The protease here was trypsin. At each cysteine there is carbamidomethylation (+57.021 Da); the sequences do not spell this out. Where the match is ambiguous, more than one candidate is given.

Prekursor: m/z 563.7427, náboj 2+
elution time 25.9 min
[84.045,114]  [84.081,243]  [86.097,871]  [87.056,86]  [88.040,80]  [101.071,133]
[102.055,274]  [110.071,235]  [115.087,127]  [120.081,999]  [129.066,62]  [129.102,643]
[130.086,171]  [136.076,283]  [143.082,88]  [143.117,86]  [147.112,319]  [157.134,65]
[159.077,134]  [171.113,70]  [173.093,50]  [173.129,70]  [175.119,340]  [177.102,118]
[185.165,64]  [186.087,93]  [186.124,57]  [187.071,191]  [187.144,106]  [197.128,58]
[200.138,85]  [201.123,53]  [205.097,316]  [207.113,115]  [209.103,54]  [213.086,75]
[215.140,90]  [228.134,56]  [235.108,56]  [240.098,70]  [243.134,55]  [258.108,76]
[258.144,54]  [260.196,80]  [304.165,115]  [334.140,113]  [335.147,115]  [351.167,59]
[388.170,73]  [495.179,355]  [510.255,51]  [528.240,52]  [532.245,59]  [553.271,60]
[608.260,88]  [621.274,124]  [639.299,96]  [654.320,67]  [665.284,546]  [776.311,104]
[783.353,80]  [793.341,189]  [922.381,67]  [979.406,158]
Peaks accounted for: y1 175.119, y2 335.147, y3 495.179, y4 608.260, y5 665.284, y6 793.341, y7 922.381, y8 979.406, b2 205.097, b3 334.140, y6-NH3 776.311, a2 177.102, GI-CO internal 143.117, GE-CO internal 159.077, GI internal 171.113, QG internal 186.087, GE internal 187.071, EQ-H2O internal 240.098, EQ internal 258.108, imm(E-H2O) 84.045, imm(L/I) 86.097, imm(Q) 101.071, imm(E) 102.055, imm(F) 120.081
Suggested sequence: FGEQGICCR (very high)
Molecular formula: C45H71N15O15S2; Precursor error: +1.2 ppm